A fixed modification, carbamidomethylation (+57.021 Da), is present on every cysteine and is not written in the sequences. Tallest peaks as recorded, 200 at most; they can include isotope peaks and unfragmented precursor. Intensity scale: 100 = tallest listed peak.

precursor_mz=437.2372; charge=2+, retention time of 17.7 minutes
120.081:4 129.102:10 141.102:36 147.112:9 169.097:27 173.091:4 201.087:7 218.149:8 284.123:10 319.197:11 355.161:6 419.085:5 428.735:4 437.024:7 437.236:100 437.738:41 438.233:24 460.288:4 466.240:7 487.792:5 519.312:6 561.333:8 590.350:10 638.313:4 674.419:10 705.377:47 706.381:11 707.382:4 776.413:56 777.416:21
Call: PADASITAK
Posterior probability: 99%
Next best: none close
Molecular formula: C37H64N10O14; Calculated mass: 872.4603 Da; Precursor mass error: -0.6 ppm; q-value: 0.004; Neutral mass: 872.460 Da
Fragment ions:
437.24  prec^2
776.41  y8
705.38  y7
437.74  prec^2 isotope
141.10  a2
169.10  b2
777.42  y8 isotope
319.20  y3
706.38  y7 isotope
590.35  y6
129.10  y1-H2O
284.12  b3
147.11  y1
218.15  y2
355.16  b4
519.31  y5
707.38  y7 2nd isotope
173.09  TA internal
638.31  b7-H2O

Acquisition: Conditions of this sample: material: biological traces on historical clothing; extract: SDS-PAGE single band, trypsin digest. Digestion was done with trypsin. Acquisition was done on Orbitrap Astral.